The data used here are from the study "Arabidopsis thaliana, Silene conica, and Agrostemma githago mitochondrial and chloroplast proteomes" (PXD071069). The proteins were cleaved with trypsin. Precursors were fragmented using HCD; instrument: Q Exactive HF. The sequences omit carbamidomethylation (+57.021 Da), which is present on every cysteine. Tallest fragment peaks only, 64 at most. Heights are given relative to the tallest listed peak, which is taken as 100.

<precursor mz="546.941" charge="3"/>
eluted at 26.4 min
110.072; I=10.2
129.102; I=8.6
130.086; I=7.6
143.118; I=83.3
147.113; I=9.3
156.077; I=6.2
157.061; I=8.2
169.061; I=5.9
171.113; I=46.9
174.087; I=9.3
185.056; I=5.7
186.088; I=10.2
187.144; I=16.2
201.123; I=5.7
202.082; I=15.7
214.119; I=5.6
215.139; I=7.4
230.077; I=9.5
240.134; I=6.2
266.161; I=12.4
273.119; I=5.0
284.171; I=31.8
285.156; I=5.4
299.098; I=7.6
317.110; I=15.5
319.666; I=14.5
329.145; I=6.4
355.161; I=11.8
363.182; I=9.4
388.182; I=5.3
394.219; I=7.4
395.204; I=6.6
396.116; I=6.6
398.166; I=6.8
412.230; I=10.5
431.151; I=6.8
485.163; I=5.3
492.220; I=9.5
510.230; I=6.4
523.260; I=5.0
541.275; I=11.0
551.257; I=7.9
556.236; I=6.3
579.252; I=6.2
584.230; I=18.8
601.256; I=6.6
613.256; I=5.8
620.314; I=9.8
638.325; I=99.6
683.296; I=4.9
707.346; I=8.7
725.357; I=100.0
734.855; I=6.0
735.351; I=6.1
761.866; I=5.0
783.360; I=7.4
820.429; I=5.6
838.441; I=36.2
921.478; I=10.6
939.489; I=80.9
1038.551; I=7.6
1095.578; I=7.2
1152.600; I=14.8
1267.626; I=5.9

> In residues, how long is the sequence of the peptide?
Peptide length = 16 residues.

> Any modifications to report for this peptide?
No, there is none to report.

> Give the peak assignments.
147.113 = y1 +K | 284.171 = y2 +H | 412.230 = y3 +Q | 541.275 = y4 +E | 638.325 = y5 +P | 319.666 = y5(2+) | 725.357 = y6 +S | 363.182 = y6(2+) | 838.441 = y7 +L | 939.489 = y8 +T | 1038.551 = y9 +V | 1095.578 = y10 +G | 1152.600 = y11 +G | 1267.626 = y12 +D | 734.855 = y14(2+) +NS | 171.113 = b2 +VA | 285.156 = b3 +N | 601.256 = b7 | 129.102 = y1-H2O | 130.086 = y1-NH3 | 266.161 = y2-H2O | 394.219 = y3-H2O | 395.204 = y3-NH3 | 523.260 = y4-H2O | 620.314 = y5-H2O | 707.346 = y6-H2O | 820.429 = y7-H2O | 921.478 = y8-H2O | 761.866 = y15-NH3(2+) | 355.161 = b4-NH3 | 584.230 = b7-NH3 | 683.296 = b8-NH3 | 783.360 = b9-H2O | 143.118 = a2 | 174.087 = internal NS-CO | 186.088 = internal AN | 187.144 = internal TL-CO | 201.123 = internal VT | 202.082 = internal NS | 214.119 = internal GGV | 215.139 = internal TL | 230.077 = internal DGG | 273.119 = internal ANS | 299.098 = internal NSD-H2O | 317.110 = internal NSD | 329.145 = internal DGGV | 492.220 = internal PEQH | 110.072 = imm H | 735.351 = y14(2+) iso1

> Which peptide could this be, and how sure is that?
{"VANSDGGVTLSPEQHK": "99%"}

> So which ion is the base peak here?
The signal at m/z 725.357 is annotated y6: the last 6 residues (SPEQHK), charge 1+.

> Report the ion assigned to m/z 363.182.
The peak at m/z 363.182 is assigned to y6(2+), which represents the last 6 residues (SPEQHK), charge 2+.

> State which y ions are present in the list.
y1, y2, y3, y4, y5, y6, y7, y8, y9, y10, y11, y12 and y14.